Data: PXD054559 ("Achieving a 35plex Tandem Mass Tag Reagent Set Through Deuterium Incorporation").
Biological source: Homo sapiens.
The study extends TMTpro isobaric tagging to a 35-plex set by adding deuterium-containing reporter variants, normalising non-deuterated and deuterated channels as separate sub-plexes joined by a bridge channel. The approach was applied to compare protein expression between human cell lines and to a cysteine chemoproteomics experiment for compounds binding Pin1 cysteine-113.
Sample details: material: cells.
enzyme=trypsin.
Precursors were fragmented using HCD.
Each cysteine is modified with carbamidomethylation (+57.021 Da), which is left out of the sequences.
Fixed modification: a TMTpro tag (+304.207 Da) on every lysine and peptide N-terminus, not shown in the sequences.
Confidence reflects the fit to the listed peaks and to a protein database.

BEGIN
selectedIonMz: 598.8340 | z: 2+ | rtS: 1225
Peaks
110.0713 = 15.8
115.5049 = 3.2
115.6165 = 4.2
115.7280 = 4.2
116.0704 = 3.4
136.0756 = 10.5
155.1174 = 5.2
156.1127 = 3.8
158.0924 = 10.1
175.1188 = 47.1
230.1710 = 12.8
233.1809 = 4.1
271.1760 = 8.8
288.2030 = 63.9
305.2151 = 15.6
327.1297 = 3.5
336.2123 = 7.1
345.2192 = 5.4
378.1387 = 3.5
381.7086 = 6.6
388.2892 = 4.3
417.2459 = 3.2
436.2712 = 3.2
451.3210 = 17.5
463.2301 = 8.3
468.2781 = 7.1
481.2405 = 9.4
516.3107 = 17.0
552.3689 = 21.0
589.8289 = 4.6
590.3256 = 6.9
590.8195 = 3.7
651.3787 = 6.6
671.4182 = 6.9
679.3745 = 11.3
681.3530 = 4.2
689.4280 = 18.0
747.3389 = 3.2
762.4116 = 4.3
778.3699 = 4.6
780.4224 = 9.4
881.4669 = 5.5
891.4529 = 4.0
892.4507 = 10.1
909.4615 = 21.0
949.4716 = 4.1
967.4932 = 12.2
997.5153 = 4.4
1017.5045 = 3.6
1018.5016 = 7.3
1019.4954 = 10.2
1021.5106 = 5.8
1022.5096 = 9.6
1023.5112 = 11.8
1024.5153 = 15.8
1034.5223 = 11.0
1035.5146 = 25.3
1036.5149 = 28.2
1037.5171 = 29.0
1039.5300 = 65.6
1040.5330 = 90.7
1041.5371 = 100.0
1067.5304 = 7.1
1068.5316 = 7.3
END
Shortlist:
* PNYTEIR - probable
PTMs: only the fixed ones
Calculated mass: 1195.6522 Da
Error: +1.1 ppm
Bond coverage: 5 of 6
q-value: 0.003
Species: Homo sapiens
Matched peaks:
ion	m/z
y2	288.2030
y1	175.1188
b5	909.4615
b2	516.3107
whole tag	305.2151
b3	679.3745
immonium Y	136.0756
y1-NH3	158.0924
b4	780.4224
y2-NH3	271.1760
parent-NH3++	590.3256
a3	651.3787
a5	881.4669
y6-NH3	778.3699
parent-H2O++	589.8289
b4-H2O	762.4116
y5	681.3530
b5-H2O	891.4529
y3	417.2459